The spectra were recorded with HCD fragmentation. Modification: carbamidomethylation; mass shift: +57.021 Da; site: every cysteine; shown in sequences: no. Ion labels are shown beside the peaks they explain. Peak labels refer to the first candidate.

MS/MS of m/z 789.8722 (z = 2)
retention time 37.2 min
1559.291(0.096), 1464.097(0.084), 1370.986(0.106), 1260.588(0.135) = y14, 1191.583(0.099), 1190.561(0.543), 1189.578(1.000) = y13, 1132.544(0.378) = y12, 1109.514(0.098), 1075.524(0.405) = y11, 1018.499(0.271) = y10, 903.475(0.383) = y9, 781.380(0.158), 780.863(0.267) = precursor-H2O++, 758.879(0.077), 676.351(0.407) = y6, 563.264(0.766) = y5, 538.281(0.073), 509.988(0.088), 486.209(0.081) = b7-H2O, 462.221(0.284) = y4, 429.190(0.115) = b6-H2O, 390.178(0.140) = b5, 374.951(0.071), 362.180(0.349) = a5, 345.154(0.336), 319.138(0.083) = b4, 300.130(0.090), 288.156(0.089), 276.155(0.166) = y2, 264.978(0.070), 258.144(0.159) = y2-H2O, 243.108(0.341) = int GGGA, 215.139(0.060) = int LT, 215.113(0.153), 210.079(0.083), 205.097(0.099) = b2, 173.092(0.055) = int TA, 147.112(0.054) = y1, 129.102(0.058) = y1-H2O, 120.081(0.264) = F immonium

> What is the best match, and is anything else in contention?
FGGGAGGGDGGILTAN[+0.9840]EK, probability 99%